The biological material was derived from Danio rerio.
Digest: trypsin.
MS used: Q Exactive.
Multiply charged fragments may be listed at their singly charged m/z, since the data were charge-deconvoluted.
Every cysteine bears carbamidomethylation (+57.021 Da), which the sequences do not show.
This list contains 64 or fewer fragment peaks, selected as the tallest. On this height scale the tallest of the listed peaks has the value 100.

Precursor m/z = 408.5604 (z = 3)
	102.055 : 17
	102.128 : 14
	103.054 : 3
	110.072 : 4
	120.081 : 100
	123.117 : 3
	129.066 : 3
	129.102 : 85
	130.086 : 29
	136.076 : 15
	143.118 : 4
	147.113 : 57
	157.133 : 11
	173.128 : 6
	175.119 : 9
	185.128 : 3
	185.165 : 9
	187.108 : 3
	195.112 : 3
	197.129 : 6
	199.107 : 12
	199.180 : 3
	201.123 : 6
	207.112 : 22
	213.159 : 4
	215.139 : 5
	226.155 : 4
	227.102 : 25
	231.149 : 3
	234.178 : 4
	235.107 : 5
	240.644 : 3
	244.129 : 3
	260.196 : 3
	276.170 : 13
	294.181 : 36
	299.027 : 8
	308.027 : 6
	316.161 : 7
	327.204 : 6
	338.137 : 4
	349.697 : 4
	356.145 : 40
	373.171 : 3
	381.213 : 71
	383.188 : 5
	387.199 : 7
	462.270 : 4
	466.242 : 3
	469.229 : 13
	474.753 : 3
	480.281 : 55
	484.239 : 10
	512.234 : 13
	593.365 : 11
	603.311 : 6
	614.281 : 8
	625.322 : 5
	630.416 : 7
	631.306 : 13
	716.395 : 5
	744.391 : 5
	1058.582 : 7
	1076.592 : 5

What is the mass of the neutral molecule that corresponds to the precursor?
The calculation (m/z − 1.00728) × 3 returns 1222.659 Da.

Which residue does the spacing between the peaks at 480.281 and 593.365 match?
That is a gap of 113.084, so it matches leucine or isoleucine (L/I) (residue mass 113.084).

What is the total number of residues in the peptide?
Length: 10 residues.

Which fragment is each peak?
| m/z | ion |
|---|---|
| 147.113 | y1 +K |
| 294.181 | y2 +F |
| 381.213 | y3 +S |
| 480.281 | y4 +V |
| 240.644 | y4++ |
| 593.365 | y5 +L |
| 474.753 | y8++ +PEE |
| 1076.592 | y9 +K |
| 276.170 | b2 +FK |
| 631.306 | b5 +PEE |
| 316.161 | b5++ |
| 744.391 | b6 +L |
| 129.102 | y1-H2O |
| 130.086 | y1-NH3 |
| 462.270 | y4-H2O |
| 466.242 | y8-NH3++ |
| 1058.582 | y9-H2O |
| 614.281 | b5-NH3 |
| 603.311 | a5 |
| 716.395 | a6 |
| 185.165 | internal LV-CO |
| 187.108 | internal VS |
| 199.107 | internal PE-CO |
| 207.112 | internal SF-CO |
| 213.159 | internal LV |
| 226.155 | internal KP |
| 227.102 | internal PE |
| 235.107 | internal SF |
| 338.137 | internal PEE-H2O |
| 356.145 | internal PEE |
| 469.229 | internal PEEL |
| 484.239 | internal KPEE |
| 102.055 | imm(E) |
| 120.081 | imm(F) |

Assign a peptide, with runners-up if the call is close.
FKPEELVSFK - secure